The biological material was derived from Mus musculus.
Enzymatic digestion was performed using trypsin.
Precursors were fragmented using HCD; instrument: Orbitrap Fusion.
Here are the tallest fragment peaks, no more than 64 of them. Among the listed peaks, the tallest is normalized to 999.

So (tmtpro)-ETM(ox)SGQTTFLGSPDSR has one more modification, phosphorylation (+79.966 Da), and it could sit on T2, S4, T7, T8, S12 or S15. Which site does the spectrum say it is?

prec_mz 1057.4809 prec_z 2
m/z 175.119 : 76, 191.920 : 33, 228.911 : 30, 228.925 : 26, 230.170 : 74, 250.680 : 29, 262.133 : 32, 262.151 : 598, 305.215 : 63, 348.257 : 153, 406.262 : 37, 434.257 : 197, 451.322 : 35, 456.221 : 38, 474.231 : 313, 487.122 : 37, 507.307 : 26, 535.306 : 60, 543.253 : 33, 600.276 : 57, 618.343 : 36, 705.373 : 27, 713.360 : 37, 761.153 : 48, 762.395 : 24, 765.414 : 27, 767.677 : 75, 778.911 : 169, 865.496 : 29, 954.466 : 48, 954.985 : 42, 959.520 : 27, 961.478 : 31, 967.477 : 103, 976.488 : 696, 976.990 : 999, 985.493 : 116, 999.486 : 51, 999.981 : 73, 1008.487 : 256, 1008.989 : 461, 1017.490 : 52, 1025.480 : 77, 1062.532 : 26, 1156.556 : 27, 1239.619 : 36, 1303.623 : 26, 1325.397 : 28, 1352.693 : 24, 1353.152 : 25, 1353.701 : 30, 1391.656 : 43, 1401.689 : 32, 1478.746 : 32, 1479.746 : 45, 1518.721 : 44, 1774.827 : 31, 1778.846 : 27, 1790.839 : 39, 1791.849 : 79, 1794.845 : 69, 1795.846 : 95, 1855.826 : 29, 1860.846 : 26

(tmtpro)-ETM(ox)SGQTTFLGS(ph)PDSR, with S12 as the site. Looking at y2 at 262.151 and y4 at 474.231, the match is with S12, not with S15. Evidence: b8 at 1156.556 and b9 at 1303.623. Fits S12. Does not fit T8. Ion(s) b8 at 1156.556 and b9 at 1303.623: match for S12, no match for T7.

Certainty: firm
Peak assignments:
175.119 y1
262.151 y2
305.215 cleaved tag
406.262 a1
434.257 b1
456.221 y4-H2O
474.231 y4
507.307 a2
535.306 b2
543.253 y5-H3PO4
600.276 y6-H3PO4
618.343 b3-CH4SO
705.373 b4-CH4SO
713.360 y7-H3PO4
762.395 b5-CH4SO
954.466 b6
961.478 y9-H3PO4
1008.487 precursor-H3PO4(2+)
1008.989 precursor-H3PO4(2+) M+1
1025.480 precursor-CH4SO(2+)
1062.532 y10-H3PO4
1156.556 b8
1239.619 b9-CH4SO
1303.623 b9